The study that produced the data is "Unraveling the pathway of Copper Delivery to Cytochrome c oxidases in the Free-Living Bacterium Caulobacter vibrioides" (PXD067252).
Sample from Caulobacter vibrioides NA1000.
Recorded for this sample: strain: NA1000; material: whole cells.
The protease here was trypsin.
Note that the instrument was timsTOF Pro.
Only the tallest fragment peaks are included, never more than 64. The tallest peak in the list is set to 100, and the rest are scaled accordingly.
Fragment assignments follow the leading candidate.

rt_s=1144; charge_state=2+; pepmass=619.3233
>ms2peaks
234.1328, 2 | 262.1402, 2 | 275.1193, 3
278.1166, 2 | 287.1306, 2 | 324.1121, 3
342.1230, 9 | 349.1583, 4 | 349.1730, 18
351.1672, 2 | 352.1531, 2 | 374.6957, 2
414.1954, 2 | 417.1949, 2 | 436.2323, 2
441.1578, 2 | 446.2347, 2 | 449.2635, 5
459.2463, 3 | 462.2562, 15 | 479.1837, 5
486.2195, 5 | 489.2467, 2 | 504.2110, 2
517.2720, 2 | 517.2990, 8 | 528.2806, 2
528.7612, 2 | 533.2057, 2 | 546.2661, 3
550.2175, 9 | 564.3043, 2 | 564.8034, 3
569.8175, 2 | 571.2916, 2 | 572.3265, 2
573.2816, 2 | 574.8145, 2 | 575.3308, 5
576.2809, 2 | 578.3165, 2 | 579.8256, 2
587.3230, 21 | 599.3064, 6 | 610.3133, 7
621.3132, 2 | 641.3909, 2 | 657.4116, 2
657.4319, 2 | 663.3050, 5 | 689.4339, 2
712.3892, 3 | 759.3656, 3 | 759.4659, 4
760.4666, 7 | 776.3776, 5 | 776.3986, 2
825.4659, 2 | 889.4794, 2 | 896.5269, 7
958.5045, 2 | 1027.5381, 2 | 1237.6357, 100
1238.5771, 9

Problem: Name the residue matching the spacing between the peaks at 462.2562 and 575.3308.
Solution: The spacing of 113.0746 matches leucine or isoleucine (L/I), whose residue mass is 113.0841.

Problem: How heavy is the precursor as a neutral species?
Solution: Subtract 1.00728 from the m/z and multiply the result by 2: 1236.632 Da.

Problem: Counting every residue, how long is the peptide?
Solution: Number of residues: 11.

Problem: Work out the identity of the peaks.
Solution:
262.1402,y2
324.1121,b3-H2O
342.1230,b3
349.1730,y3
436.2323,b8-H2O^2+
459.2463,internal HHAL
462.2562,y4
479.1837,b4
486.2195,b5-CH4SO
517.2990,y9^2+
546.2661,b10^2+
550.2175,b5
575.3308,y5
587.3230,prec-CH4SO^2+
599.3064,b6-CH4SO
610.3133,prec-H2O^2+
663.3050,b6
712.3892,b7-CH4SO
759.4659,y7
776.3776,b7
889.4794,b8
896.5269,y8
958.5045,b9-H2O
1027.5381,b10-CH4SO
1237.6357,prec

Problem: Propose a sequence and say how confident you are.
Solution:
#1 M(ox)GHHALILSDK - high